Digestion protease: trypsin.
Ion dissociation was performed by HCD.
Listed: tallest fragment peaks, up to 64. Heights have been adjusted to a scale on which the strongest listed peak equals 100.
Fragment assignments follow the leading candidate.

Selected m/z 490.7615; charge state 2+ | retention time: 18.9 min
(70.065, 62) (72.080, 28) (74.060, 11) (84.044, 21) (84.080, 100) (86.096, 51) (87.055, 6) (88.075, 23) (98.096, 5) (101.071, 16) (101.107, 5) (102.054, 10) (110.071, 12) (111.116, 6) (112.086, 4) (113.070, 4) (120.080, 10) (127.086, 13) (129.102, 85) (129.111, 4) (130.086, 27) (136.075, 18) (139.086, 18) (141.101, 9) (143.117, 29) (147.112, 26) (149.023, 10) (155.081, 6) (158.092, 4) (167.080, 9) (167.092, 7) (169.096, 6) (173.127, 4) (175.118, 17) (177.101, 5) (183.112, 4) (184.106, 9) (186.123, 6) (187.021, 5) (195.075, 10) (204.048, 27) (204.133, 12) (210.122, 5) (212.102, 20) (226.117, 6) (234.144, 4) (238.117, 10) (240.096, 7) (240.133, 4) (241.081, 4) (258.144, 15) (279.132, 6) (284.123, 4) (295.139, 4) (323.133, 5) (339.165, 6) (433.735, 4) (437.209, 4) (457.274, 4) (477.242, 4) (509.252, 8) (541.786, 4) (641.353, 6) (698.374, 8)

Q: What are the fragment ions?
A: 70.065 P immonium; 72.080 V immonium; 84.080 K-NH3 immonium; 87.055 a1; 101.107 K immonium; 129.102 y1-H2O; 130.086 y1-NH3; 147.112 y1; 184.106 a2; 186.123 y2-H2O; 204.133 y2; 212.102 b2; 226.117 int(PAG); 339.165 int(PSGP); 433.735 y10++; 437.209 b5; 457.274 y5; 641.353 y7; 698.374 y8

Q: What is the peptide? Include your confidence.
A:
1) (+57.02)-GPAGPSGPVGK 0.85